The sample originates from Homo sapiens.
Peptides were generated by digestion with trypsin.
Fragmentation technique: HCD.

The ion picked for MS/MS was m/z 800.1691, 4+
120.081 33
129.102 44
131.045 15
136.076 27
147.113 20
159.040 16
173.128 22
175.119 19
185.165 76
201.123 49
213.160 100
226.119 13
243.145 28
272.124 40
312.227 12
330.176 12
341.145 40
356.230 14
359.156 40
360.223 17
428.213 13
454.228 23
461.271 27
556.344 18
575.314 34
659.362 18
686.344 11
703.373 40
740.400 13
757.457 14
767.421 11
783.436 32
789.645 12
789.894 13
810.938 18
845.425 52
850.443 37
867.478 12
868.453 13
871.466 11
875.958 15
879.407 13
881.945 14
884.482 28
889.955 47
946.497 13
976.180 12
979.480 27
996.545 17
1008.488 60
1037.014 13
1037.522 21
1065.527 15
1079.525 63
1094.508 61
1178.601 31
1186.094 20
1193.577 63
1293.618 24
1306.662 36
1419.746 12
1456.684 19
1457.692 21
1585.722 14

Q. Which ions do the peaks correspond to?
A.
147.113	y1 +K
360.223	y3 +NV
461.271	y4 +T
575.314	y5 +N
703.373	y6 +Q
850.443	y7 +F
979.480	y8 +E
1094.508	y9 +D
1193.577	y10 +V
1306.662	y11 +I
1419.746	y12 +I
871.466	y15^2 +KGH
1037.014	y18^2 +TDD
1186.094	y21^2 +GIQ
976.180	y26^3
159.040	b1 +(carb)-D
272.124	b2 +L
359.156	b3 +S
884.482	b8
889.955	b16^2
946.497	b17^2 +I
129.102	y1-H2O
686.344	y6-NH3
341.145	b3-H2O
454.228	b4-H2O
131.045	a1
173.128	internal-LS-CO
185.165	internal-IV-CO
201.123	internal-LS
213.160	internal-IV
243.145	internal-NK
356.230	internal-LNK
120.081	immonium F
1037.522	y18^2 iso1

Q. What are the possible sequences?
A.
  (carb)-DLSLNKLGIQTDDKGHIIVDEFQNTNVK [0.99]

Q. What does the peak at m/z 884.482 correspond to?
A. m/z 884.482 is assigned as b8, that is, the first 8 residues (DLSLNKLG), charge 1+.